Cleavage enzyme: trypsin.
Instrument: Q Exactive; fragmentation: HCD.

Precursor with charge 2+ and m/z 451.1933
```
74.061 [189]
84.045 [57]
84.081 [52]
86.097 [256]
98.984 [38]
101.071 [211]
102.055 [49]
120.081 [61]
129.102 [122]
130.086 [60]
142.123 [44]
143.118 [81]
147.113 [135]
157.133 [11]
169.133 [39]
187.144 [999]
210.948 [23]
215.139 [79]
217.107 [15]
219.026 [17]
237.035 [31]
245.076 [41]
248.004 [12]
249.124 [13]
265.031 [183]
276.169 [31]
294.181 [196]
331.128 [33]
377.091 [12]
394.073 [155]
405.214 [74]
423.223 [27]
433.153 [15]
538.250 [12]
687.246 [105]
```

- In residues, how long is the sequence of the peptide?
  It contains 7 residues.

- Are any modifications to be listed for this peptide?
  Yes: methylthio (MMTS) blocking on C3.

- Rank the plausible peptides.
  * TLC(+45.99)DEFK (secure, 99%)

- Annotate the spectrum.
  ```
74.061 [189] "a1"
84.045 [57] "imm. E-H2O"
84.081 [52] "imm. K-NH3"
86.097 [256] "imm. L/I"
98.984 [38] "?"
101.071 [211] "?"
102.055 [49] "imm. E"
120.081 [61] "imm. F"
129.102 [122] "y1-H2O"
130.086 [60] "y1-NH3"
142.123 [44] "?"
143.118 [81] "?"
147.113 [135] "y1"
157.133 [11] "?"
169.133 [39] "?"
187.144 [999] "a2"
210.948 [23] "?"
215.139 [79] "b2"
217.107 [15] "?"
219.026 [17] "?"
237.035 [31] "internal-C(+45.99)D-CO"
245.076 [41] "internal-DE"
248.004 [12] "?"
249.124 [13] "?"
265.031 [183] "internal-C(+45.99)D"
276.169 [31] "y2-H2O"
294.181 [196] "y2"
331.128 [33] "?"
377.091 [12] "?"
394.073 [155] "internal-C(+45.99)DE"
405.214 [74] "y3-H2O"
423.223 [27] "y3"
433.153 [15] "?"
538.250 [12] "y4"
687.246 [105] "y5"
```

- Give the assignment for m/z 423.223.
  The annotation at m/z 423.223 is y3, which stands for the last 3 residues (EFK), charge 1+.

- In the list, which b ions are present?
  b2.